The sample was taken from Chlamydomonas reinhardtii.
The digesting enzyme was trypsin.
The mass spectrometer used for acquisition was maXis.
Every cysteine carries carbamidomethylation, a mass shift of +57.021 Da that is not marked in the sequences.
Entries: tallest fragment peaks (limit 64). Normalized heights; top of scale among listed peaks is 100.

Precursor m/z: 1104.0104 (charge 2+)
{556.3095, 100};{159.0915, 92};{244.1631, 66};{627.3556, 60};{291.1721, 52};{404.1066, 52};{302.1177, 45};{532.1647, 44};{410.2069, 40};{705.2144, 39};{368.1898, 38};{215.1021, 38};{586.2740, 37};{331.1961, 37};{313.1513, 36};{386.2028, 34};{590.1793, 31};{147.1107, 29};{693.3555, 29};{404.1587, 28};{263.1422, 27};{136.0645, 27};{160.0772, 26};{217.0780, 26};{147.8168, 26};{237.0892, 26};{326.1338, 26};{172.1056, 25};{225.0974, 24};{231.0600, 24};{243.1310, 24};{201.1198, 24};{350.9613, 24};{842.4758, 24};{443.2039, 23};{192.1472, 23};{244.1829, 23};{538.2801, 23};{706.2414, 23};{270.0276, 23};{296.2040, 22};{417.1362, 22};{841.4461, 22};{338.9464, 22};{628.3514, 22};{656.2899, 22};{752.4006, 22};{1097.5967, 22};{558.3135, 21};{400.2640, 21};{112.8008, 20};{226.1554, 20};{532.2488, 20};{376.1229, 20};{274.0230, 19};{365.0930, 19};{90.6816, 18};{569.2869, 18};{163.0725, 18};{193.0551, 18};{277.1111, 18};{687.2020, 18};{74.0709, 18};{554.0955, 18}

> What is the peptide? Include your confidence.
[Acetyl]-MDDWDYLEKQVDAPGASPK (fairly confident, 90%)

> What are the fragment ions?
147.1107 -> y1 | 159.0915 -> Imm-W | 226.1554 -> y2-18 | 244.1631 -> y2 | 313.1513 -> int PGAS | 331.1961 -> y3 | 368.1898 -> int EKQ-18 | 376.1229 -> a3 | 386.2028 -> int EKQ | 404.1066 -> b3 | 417.1362 -> int DDW | 532.1647 -> int DDWD | 556.3095 -> y6 | 627.3556 -> y7 | 687.2020 -> b5-18 | 705.2144 -> b5 | 841.4461 -> y9 | 1097.5967 -> y11